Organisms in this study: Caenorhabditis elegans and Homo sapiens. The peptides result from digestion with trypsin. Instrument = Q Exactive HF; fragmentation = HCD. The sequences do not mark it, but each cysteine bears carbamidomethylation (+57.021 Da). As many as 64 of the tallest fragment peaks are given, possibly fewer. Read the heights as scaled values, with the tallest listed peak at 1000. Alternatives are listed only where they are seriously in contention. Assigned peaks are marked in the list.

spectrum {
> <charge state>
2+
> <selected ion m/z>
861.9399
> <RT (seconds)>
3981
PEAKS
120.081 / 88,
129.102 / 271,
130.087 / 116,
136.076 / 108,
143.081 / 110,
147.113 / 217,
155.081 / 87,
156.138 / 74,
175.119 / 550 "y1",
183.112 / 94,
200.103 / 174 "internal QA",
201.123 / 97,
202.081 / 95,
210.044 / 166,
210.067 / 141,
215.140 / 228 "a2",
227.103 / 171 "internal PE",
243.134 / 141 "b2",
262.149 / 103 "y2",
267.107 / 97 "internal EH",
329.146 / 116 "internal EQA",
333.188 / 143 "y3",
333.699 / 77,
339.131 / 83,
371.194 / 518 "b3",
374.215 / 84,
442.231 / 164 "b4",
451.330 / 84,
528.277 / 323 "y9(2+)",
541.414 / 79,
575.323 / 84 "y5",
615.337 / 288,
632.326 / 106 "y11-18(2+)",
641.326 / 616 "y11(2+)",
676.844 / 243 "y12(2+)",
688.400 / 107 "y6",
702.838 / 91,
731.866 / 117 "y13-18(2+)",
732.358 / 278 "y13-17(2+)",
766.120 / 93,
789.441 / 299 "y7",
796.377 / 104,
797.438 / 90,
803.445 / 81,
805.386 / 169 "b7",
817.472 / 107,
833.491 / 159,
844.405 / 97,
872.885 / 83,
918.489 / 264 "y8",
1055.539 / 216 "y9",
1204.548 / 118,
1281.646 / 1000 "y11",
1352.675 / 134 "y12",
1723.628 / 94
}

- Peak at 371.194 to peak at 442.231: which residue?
  Subtraction gives 71.037, which matches the residue mass of alanine (A) (71.037).

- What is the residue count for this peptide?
  15 residues.

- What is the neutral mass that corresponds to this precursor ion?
  1721.865 Da, which is the difference m/z − 1.00728 multiplied by 2.

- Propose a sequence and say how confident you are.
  {"IEQAPEHETLLEASR": "high"}

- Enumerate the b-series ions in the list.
  b2, b3, b4 and b7.

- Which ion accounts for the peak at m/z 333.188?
  You are looking at y3 at m/z 333.188, which corresponds to the last 3 residues (ASR), charge 1+.